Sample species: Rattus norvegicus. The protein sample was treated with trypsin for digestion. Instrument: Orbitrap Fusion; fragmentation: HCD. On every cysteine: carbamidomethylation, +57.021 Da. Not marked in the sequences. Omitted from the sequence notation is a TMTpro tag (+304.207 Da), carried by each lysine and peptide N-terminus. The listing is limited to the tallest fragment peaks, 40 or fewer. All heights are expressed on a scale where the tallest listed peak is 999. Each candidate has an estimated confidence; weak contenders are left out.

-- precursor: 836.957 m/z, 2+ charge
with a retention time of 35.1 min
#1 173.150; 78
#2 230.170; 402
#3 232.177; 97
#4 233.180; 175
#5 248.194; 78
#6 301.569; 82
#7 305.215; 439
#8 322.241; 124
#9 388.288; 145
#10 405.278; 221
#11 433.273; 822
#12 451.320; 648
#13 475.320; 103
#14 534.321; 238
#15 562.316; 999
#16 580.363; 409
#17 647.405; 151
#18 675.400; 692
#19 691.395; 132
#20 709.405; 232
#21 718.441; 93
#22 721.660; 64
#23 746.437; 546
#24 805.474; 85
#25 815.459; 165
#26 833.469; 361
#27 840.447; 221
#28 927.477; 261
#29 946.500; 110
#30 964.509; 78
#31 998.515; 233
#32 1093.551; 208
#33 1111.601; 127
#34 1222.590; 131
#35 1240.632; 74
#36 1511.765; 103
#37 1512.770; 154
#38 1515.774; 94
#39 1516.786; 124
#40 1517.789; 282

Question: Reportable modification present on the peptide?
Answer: No, nothing to report.

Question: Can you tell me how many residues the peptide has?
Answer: 9 amino acid residues.

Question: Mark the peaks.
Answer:
ion	m/z
y1	451.320
y2	580.363
y3	709.405
y4	840.447
y5	927.477
y6	998.515
y7	1111.601
y8	1240.632
b1	433.273
b2	562.316
b3	675.400
b4	746.437
b5	833.469
b6	964.509
b7	1093.551
b8	1222.590
y3-H2O	691.395
b5-H2O	815.459
b6-H2O	946.500
a1	405.278
a2	534.321
a3	647.405
a4	718.441
a5	805.474
whole tag	305.215

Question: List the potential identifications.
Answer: QELASMEEK (very high, 99%)

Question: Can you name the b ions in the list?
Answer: b1, b2, b3, b4, b5, b6, b7 and b8.